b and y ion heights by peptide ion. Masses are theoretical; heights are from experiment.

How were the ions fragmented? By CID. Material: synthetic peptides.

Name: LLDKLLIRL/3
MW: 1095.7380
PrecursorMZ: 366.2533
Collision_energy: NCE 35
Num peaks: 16
227.175 170 b2
257.689 20 y4^2
288.203 40 y2
292.194 20 b5^2
314.231 20 y5^2
342.202 20 b3
348.736 60 b6^2
378.279 40 y6^2
401.287 170 y3
435.792 989 y7^2
470.297 40 b4
483.329 60 b8^2
492.334 999 y8^2
514.371 80 y4
583.381 40 b5
627.455 50 y5

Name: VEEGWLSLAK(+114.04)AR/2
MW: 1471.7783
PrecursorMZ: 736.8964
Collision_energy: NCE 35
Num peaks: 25
229.118 60 b2
246.156 130 y2
358.161 70 b3
380.227 10 y6^2
415.182 40 b4
436.769 20 y7^2
488.294 430 y3
558.320 120 y9^2
559.331 559 y4
601.262 220 b5
614.322 270 b10^2
622.841 370 y10^2
672.415 470 y5
687.362 160 y11^2
714.346 490 b6
759.447 999 y6
801.378 70 b7
872.531 739 y7
914.462 140 b8
985.499 130 b9
1058.611 90 y8
1115.632 200 y9
1227.637 150 b10
1244.675 90 y10
1298.674 80 b11

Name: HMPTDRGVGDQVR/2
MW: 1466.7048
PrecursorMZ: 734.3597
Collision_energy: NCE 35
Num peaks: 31
269.107 300 b2
274.187 30 y2
366.159 30 b3
398.182 20 b7^2
402.246 779 y3
443.746 240 y8^2
467.207 10 b4
476.227 20 b9^2
501.260 100 y9^2
517.273 40 y4
533.740 50 b10^2
551.784 20 y10^2
574.294 50 y5
582.234 470 b5
597.770 30 b11^2
600.310 559 y11^2
647.304 110 b12^2
665.830 150 y12^2
673.363 60 y6
730.384 70 y7
738.335 20 b6
795.357 10 b7
886.485 430 y8
894.425 50 b8
951.447 40 b9
1001.512 30 y9
1066.474 999 b10
1194.532 20 b11
1199.613 80 y11
1293.600 90 b12
1330.653 20 y12

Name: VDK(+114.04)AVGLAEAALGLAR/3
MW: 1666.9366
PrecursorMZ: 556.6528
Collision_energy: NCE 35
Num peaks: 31
175.119 20 y1
246.156 90 y2
342.687 20 b6^2
359.240 200 y3
399.229 20 b7^2
400.735 20 y8^2
416.262 999 y4
434.748 50 b8^2
436.253 30 y9^2
457.241 30 b3
499.269 80 b9^2
521.306 60 y11^2
528.278 80 b4
529.346 270 y5
534.788 190 b10^2
570.840 190 y12^2
600.383 170 y6
606.359 20 y13^2
627.346 849 b5
655.359 230 b13^2
671.420 80 y7
684.367 30 b6
711.901 190 b14^2
727.428 10 y14^2
747.420 60 b15^2
797.452 80 b7
800.462 50 y8
868.489 30 b8
871.500 10 y9
1139.605 30 b11
1140.674 20 y12

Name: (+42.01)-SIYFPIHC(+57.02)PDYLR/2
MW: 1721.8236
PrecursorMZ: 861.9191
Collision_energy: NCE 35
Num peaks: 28
288.203 10 y2
406.197 230 b3
412.192 10 y6^2
451.266 180 y3
480.721 160 y7^2
537.263 20 y8^2
553.266 70 b4
566.293 20 y4
585.790 450 y9^2
636.790 20 b10^2
650.318 60 b5
659.324 320 y10^2
663.346 250 y5
718.321 40 b11^2
740.856 170 y11^2
763.403 20 b6
774.863 20 b12^2
797.398 60 y12^2
823.377 400 y6
900.461 100 b7
960.436 300 y7
1060.492 90 b8
1073.520 90 y8
1170.572 999 y9
1272.572 110 b10
1317.641 120 y10
1480.704 20 y11
1548.719 40 b12

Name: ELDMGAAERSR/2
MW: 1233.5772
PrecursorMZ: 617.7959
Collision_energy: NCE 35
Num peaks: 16
262.151 30 y2
358.161 30 b3
373.699 30 y7^2
418.252 60 y3
439.219 999 y8^2
487.224 10 b9^2
496.733 50 y9^2
530.740 40 b10^2
547.295 10 y4
553.275 120 y10^2
688.297 20 b7
689.369 10 y6
746.390 20 y7
817.340 20 b8
973.441 10 b9
1060.473 20 b10

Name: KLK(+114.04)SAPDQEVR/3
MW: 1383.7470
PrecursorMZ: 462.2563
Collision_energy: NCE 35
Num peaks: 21
242.186 30 b2
266.148 10 y4^2
274.187 40 y2
321.700 110 b5^2
370.227 90 b6^2
372.188 999 y6^2
403.230 80 y3
407.706 30 y7^2
427.740 80 b7^2
451.222 50 y8^2
484.324 30 b3
491.769 60 b8^2
531.289 100 y4
556.291 20 b9^2
571.356 20 b4
572.291 30 y9^2
605.825 10 b10^2
628.833 70 y10^2
642.393 380 b5
646.315 70 y5
743.368 150 y6

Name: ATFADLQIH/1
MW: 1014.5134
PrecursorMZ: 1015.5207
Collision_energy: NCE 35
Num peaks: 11
320.160 10 b3
391.198 20 b4
397.219 70 y3
506.225 90 b5
510.303 180 y4
619.309 250 b6
625.330 100 y5
696.367 70 y6
747.367 599 b7
843.436 340 y7
860.451 999 b8

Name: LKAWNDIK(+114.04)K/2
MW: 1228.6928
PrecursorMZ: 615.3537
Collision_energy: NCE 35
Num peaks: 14
242.186 200 b2
313.223 80 b3
389.251 150 y2
494.764 20 y7^2
499.303 70 b4
502.335 290 y3
542.301 50 b8^2
558.812 450 y8^2
728.373 230 b6
731.405 230 y5
841.457 90 b7
917.484 350 y6
988.521 999 y7
1083.595 170 b8

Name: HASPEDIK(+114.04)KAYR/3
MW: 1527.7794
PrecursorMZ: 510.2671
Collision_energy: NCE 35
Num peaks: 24
175.119 30 y1
209.103 130 b2
261.619 20 b5^2
296.135 40 b3
338.182 50 y2
375.674 10 b7^2
390.230 100 y5^2
409.219 110 y3
446.772 340 y6^2
496.743 50 b8^2
504.285 999 y7^2
522.231 30 b5
537.314 140 y4
560.791 20 b9^2
568.807 30 y8^2
596.309 30 b10^2
617.333 150 y9^2
637.258 170 b6
660.849 380 y10^2
677.841 30 b11^2
696.367 250 y11^2
750.342 40 b7
779.452 40 y5
992.480 20 b8

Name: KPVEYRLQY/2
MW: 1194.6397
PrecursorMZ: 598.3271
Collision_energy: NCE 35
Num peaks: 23
182.081 50 y1
226.155 90 b2
227.637 20 b4^2
290.166 70 y4^2
309.168 10 b5^2
310.140 30 y2
325.223 30 b3
423.224 20 y3
436.219 90 y6^2
443.761 140 b7^2
454.266 70 b4
485.753 100 y7^2
507.790 470 b8^2
534.280 809 y8^2
579.325 110 y4
617.329 30 b5
742.388 430 y5
773.430 40 b6
871.431 699 y6
886.515 100 b7
970.499 450 y7
1014.573 70 b8
1067.552 999 y8

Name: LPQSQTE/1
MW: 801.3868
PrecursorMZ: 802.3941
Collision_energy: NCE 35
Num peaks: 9
249.108 40 y2
339.203 280 b3
377.167 40 y3
426.235 160 b4
464.199 40 y4
554.293 939 b5
592.257 230 y5
655.341 639 b6
689.310 999 y6

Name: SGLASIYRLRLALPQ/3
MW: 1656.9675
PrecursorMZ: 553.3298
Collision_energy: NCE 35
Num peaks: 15
244.129 507 y2
258.145 48 b3
329.182 16 b4
357.213 159 y3
565.346 48 y9^2
615.870 16 b11^2
621.888 48 y10^2
651.388 777 b12^2
665.404 174 y11^2
692.361 95 b7
700.922 270 y12^2
707.930 999 b13^2
756.456 48 b14^2
757.464 95 y13^2
785.975 48 y14^2

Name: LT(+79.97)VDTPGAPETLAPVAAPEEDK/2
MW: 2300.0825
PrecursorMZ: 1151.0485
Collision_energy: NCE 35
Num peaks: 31
391.182 30 y3
509.201 10 b4
520.225 10 y4
610.248 50 b5
617.278 519 y5
688.315 250 y6
733.872 40 y14^2
759.352 200 y7
835.360 80 b8
846.428 599 y17^2
858.420 30 y8
896.952 260 y18^2
954.465 20 y19^2
955.473 999 y9
1026.510 460 y10
1061.455 20 b10
1094.506 60 y21^2
1139.594 40 y11
1240.642 130 y12
1275.587 40 b12
1346.624 90 b13
1369.685 10 y13
1466.737 889 y14
1537.774 30 y15
1542.745 40 b15
1594.796 30 y16
1613.782 40 b16
1684.819 80 b17
1691.849 360 y17
1792.896 20 y18
1907.923 10 y19